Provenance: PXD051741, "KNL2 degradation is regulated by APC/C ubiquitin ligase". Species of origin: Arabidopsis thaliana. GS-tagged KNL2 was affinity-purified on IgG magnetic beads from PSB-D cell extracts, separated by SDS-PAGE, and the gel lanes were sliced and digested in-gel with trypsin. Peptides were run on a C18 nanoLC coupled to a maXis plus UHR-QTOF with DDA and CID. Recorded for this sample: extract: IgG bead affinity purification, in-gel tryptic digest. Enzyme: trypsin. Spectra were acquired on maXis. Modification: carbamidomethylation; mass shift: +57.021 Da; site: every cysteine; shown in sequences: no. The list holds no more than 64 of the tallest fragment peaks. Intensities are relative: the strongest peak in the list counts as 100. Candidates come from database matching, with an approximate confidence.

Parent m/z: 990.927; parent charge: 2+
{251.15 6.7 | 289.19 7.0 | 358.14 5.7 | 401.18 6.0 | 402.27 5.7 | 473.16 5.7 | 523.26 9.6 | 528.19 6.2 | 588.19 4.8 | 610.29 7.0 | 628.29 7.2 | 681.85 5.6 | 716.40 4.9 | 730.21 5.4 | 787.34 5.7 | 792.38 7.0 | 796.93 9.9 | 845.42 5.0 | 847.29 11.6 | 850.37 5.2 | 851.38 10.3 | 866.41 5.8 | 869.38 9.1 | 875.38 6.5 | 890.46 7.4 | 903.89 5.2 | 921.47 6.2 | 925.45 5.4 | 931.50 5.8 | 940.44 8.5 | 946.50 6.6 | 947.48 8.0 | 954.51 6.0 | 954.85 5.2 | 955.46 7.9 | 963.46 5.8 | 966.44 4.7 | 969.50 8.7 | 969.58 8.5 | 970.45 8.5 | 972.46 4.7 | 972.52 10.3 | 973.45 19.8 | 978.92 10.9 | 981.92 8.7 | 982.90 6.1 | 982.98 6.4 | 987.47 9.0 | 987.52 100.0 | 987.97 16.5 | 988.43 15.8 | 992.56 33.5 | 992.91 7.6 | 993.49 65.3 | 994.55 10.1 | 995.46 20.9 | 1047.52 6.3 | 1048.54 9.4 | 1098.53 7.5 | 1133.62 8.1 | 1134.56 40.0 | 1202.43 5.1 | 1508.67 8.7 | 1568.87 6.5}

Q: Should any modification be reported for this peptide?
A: None.

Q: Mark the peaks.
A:
y3: 289.19
y4: 402.27
y7: 716.40
y8: 845.42
y9: 946.50
y10: 1047.52
y11: 1134.56
y14: 1508.67
b4: 358.14
b5: 473.16
b6: 588.19
b8: 847.29
b7-H2O: 730.21
parent-H2O++: 981.92

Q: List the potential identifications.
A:
* GGDQDDCVSTTEANELAAK | confident

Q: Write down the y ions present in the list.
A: y3, y4, y7, y8, y9, y10, y11 and y14.

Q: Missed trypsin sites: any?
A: The peptide contains none.